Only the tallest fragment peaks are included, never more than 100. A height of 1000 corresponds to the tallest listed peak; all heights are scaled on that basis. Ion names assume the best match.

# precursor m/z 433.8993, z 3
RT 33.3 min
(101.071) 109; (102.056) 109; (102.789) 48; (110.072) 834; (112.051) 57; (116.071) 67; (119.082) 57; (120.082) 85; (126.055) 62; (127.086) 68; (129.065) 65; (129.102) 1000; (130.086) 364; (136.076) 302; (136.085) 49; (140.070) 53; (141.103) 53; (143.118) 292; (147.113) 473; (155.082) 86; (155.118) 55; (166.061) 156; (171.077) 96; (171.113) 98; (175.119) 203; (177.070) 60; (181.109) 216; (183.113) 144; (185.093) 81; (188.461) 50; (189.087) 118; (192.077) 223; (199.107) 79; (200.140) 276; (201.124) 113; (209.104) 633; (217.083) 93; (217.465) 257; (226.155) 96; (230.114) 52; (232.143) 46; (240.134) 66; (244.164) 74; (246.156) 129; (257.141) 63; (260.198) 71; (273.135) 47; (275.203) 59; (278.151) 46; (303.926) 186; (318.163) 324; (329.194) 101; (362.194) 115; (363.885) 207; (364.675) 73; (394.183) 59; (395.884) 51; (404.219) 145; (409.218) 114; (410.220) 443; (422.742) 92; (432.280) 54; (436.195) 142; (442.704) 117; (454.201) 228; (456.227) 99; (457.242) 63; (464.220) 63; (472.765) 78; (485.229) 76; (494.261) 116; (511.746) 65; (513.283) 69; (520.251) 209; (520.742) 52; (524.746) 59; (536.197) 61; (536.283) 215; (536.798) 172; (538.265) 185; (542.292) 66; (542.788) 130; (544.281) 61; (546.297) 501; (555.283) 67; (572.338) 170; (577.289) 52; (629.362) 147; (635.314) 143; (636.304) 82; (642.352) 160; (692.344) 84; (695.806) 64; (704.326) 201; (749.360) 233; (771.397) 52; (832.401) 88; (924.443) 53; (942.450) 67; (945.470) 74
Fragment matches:
- y1, 147.113
- y2, 260.198
- y5, 572.338
- y8 2+, 472.765
- y9 2+, 546.297
- y10 3+, 410.220
- b2, 209.104
- b6 2+, 364.675
- b9 2+, 520.742
- b10 2+, 577.289
- y1-H2O, 129.102
- y1-NH3, 130.086
- b9-H2O 2+, 511.746
- a2, 181.109
- internal FTRD, 520.251
- immonium Q, 101.071
- immonium H, 110.072
- immonium F, 120.082
Ranked matches:
- AHFTRDPSQLK | 98%
Calculated monoisotopic mass: 1298.6731 Da
Precursor mass error: +2.3 ppm
Bond coverage: 6 of 10
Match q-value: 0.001
From protein: Membrane-associated guanylate kinase, WW and PDZ domain-containing protein 3 (Magi3, Q9EQJ9)
Protein positions: 398-408
Protein's organism: Mus musculus
Observed mass: 1298.676 Da
Order not fixed by the main ion series: T4-D6, P7-Q9
Looks chimeric with: HASASVGGPEAYR/3 at m/z 434.55, with y1 175.119, y3 409.218, b5 454.201, y4 538.265, y5 635.314, y7 749.360

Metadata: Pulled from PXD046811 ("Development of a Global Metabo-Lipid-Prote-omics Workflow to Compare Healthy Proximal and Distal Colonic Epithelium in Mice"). The material is from Mus musculus. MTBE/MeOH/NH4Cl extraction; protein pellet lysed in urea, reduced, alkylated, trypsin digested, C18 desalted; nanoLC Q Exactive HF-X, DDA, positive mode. Sample details: genotype: wild type; health: healthy. The protease used was trypsin. Fragment spectra were generated by HCD and measured on Q Exactive HF-X.